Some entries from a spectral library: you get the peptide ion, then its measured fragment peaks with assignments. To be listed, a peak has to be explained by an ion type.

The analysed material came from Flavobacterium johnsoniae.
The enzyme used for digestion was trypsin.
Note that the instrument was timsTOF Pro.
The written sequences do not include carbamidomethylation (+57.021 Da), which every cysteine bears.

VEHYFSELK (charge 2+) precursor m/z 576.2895
229.116 (671) b2+
260.196 (338) y2+
348.166 (366) b3-H2O+
366.176 (1332) b3+
476.272 (475) y4+
494.236 (344) b8-H2O++
517.745 (775) y8-H2O++
526.758 (1059) y8++
529.243 (1747) b4+
623.336 (2932) y5+
745.331 (508) b6-H2O+
769.389 (415) y6-NH3+
786.404 (3188) y6+
874.384 (721) b7-H2O+
892.384 (1348) b7+
923.464 (7330) y7+
1005.471 (399) b8+
1052.505 (327) y8+
1151.571 (10000) prec+
P(correct): 99%